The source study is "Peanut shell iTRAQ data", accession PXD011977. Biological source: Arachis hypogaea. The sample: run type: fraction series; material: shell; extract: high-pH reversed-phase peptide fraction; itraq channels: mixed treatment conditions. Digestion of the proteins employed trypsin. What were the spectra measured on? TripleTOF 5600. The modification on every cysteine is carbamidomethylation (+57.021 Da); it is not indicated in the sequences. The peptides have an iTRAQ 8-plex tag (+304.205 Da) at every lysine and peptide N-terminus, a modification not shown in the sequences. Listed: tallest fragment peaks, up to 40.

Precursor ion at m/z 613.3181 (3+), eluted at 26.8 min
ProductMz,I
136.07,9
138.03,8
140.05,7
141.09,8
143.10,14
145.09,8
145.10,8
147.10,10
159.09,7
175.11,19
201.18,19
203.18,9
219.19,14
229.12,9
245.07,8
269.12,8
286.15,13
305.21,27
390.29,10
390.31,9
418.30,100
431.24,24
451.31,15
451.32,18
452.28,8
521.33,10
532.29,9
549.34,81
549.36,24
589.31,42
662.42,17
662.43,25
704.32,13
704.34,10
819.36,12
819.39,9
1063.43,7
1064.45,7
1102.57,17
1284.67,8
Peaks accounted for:
- y4, 431.24
- y5, 532.29
- y6, 589.31
- y7, 704.34
- y8, 819.36
- y10, 1063.43
- b1, 418.30
- b2, 549.34
- b3, 662.42
- y2-NH3, 286.15
- a1, 390.31
- internal ID, 229.12
Peptide call: IMLIDEDDGTGAQR, almost certain
Mods: only the fixed ones | Molecular formula: C69[13C]7H128N21[15N]O28S | Bonds covered: 9 of 13 | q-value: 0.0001 | Observed mass: 1836.932 Da | Residues whose order the peaks leave open: D5-E6, G11-R14